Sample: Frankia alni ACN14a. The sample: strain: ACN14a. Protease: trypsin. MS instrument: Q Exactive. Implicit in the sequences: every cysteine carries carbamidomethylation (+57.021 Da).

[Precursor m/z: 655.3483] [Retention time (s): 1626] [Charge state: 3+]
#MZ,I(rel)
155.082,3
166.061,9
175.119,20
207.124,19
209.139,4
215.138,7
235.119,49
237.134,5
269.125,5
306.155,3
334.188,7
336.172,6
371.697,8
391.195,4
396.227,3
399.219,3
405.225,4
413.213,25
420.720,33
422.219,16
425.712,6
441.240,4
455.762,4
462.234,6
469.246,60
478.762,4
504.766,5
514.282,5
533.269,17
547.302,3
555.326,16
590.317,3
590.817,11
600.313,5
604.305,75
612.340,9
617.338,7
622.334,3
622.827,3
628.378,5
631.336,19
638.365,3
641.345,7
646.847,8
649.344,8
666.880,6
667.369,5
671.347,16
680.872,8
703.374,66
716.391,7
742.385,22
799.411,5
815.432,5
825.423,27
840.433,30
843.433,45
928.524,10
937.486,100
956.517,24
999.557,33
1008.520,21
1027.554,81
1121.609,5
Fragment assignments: 175.119 y1 +R, 391.195 y3 +SE, 462.234 y4 +A, 533.269 y5 +A, 604.305 y6 +A, 703.374 y7 +V, 840.433 y8 +H, 420.720 y8^2, 937.486 y9 +P, 469.246 y9^2, 1008.520 y10 +A, 504.766 y10^2, 1121.609 y11 +L, 600.313 b6, 671.347 b7 +A, 742.385 b8 +A, 371.697 b8^2, 843.433 b9 +T, 422.219 b9^2, 956.517 b10 +L, 478.762 b10^2, 1027.554 b11 +A, 514.282 b11^2, 631.336 b13^2 +PH, 680.872 b14^2 +V, 716.391 b15^2 +A, 269.125 b2-NH3, 825.423 b9-H2O, 413.213 b9-H2O^2, 622.334 b13-H2O^2, 622.827 b13-NH3^2, 815.432 a9, 928.524 a10, 999.557 a11, 649.344 p-H2O^3, 207.124 internal PH-CO, 209.139 internal HV-CO, 215.138 internal TL, 235.119 internal PH, 237.134 internal HV, 306.155 internal APH, 334.188 internal PHV, 405.225 internal APHV, 547.302 internal PHVAAA
Peptide matches:
- ERVSGAAATLAPHVAAASER - 0.98
Modified residues: none
Elemental formula: C82H138N28O28
Intensity explained: 88%
Cleavages seen: 13 of 19
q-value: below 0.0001
Neutral mass: 1963.023 Da
Order not fixed by the main ion series: E1-A6, S18-E19